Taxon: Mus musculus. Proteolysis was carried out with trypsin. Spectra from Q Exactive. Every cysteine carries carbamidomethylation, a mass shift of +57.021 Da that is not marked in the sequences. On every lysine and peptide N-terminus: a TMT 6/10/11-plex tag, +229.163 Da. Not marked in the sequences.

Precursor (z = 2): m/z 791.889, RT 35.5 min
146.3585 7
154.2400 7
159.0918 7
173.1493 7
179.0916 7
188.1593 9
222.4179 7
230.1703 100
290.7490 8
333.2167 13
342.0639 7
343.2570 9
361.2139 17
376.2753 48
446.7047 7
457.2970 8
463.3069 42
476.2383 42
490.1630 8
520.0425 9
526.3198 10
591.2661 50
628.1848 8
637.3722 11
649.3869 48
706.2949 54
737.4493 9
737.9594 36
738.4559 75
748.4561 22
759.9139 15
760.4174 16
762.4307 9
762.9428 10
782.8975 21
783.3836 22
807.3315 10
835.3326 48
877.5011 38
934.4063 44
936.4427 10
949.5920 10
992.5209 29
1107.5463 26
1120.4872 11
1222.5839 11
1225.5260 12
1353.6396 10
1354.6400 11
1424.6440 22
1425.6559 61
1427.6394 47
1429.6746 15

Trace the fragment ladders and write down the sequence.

The uncharged mass of the precursor at m/z 791.889 (2+) is 1581.763 Da.

y series | from C-terminus | start H2O + H+ (19.018):
y1 376.2753: +357.2575 = K(+229.16)
y2 463.3069: +87.0316 = S
y3 649.3869: +186.0800 = W
y4 748.4561: +99.0692 = V
y5 877.5011: +129.0450 = E
y6 992.5209: +115.0198 = D
y7 1107.5463: +115.0254 = D
y8 1222.5839: +115.0376 = D
Interval from the last y ion to the full peptide (MH+): 360.19 = M with the terminal +229.16

b ladder (N-terminus first), start = proton (1.007):
b1 361.2139: +360.2066 = M with the terminal +229.16
b2 476.2383: +115.0244 = D
b3 591.2661: +115.0278 = D
b4 706.2949: +115.0288 = D
b5 835.3326: +129.0377 = E
b6 934.4063: +99.0737 = V
b7 1120.4872: +186.0809 = W
Whole peptide (MH+, less water) minus the last b ion: 444.27 = a mass that would fit K(+229.16) + S

matched_peptide = MDDDEVWSK; calculated_mass = 1581.775 Da.

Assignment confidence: confident
Peaks accounted for:
159.09  immonium W
230.17  cleaved tag
333.22  a1
361.21  b1
376.28  y1
463.31  y2
476.24  b2
591.27  b3
649.39  y3
706.29  b4
748.46  y4
782.90  parent-H2O 2+
783.38  parent-NH3 2+
835.33  b5
877.50  y5
934.41  b6
992.52  y6
1107.55  y7
1120.49  b7
1222.58  y8